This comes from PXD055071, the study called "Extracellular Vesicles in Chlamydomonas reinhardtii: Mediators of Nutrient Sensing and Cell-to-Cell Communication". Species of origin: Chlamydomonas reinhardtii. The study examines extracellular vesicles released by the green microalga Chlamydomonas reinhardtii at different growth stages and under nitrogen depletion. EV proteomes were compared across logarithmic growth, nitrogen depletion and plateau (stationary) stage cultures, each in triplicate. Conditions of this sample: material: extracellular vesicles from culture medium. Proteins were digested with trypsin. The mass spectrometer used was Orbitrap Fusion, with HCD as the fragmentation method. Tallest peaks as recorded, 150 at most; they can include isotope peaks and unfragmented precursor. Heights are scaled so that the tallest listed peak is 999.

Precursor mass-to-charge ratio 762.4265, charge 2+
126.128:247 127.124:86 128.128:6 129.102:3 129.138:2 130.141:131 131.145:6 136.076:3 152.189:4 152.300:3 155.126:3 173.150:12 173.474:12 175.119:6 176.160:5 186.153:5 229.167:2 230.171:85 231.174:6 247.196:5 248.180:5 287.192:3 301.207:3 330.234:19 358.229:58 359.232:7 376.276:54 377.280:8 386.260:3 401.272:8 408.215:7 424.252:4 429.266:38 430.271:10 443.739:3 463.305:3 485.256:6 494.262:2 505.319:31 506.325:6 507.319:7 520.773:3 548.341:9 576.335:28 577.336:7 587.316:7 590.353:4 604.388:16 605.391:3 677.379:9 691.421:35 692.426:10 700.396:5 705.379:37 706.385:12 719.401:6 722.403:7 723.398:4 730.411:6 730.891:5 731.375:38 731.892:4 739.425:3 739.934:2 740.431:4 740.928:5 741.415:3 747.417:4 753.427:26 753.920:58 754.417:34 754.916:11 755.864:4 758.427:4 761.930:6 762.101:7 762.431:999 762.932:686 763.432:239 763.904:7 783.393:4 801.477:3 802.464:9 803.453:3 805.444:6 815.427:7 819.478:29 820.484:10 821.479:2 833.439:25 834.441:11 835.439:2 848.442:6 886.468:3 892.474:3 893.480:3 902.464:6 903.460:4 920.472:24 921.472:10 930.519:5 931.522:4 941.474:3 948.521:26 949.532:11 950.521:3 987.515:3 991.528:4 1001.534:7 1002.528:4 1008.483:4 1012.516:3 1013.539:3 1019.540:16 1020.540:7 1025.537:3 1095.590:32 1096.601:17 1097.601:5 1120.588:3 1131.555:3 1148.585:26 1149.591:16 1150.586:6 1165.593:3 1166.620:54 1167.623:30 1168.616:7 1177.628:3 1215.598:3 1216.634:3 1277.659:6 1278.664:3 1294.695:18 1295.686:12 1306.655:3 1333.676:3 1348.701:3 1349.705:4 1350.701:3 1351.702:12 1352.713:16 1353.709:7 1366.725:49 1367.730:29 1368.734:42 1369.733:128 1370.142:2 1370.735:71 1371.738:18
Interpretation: (tmt)-QAFEQSVEK(tmt) (firm, 99%)
Mods: a TMT 6/10/11-plex tag on the N-terminus and a TMT 6/10/11-plex tag on K9; Molecular formula: C62[13C]8H112N14[15N]2O21; Theoretical neutral mass: 1522.8397 Da; Bonds covered: 8 of 8; Neutral mass: 1522.838 Da; Residues the ladder does not order: none
Peaks accounted for: 126.128 reporter ion, 127.124 reporter ion, 128.128 reporter ion, 129.138 reporter ion, 130.141 reporter ion, 131.145 reporter ion, 230.171 intact tag, 231.174 intact tag iso1, 330.234 a1+, 358.229 b1+, 359.232 b1+ iso1, 376.276 y1+, 377.280 y1+ iso1, 401.272 a2+, 429.266 b2+, 430.271 b2+ iso1, 505.319 y2+, 506.325 y2+ iso1, 548.341 a3+, 576.335 b3+, 577.336 b3+ iso1, 604.388 y3+, 605.391 y3+ iso1, 677.379 a4+, 691.421 y4+, 692.426 y4+ iso1, 705.379 b4+, 706.385 b4+ iso1, 753.427 precursor-H2O++, 753.920 precursor-NH3++, 754.417 precursor-NH3++ iso1, 754.916 precursor-NH3++ iso2, 762.431 precursor++, 762.932 precursor++ iso1, 763.432 precursor++ iso2, 805.444 a5+, 815.427 b5-H2O+, 819.478 y5+, 820.484 y5+ iso1, 833.439 b5+, 834.441 b5+ iso1, 835.439 b5+ iso2, 892.474 a6+, 893.480 a6+ iso1, 902.464 b6-H2O+, 903.460 b6-H2O+ iso1, 920.472 b6+, 921.472 b6+ iso1, 930.519 y6-H2O+, 931.522 y6-H2O+ iso1, 948.521 y6+, 949.532 y6+ iso1, 1001.534 b7-H2O+, 1019.540 b7+, 1020.540 b7+ iso1, 1095.590 y7+, 1096.601 y7+ iso1, 1097.601 y7+ iso2, 1120.588 a8+, 1131.555 b8-NH3+, 1148.585 b8+, 1149.591 b8+ iso1, 1150.586 b8+ iso2, 1166.620 y8+, 1167.623 y8+ iso1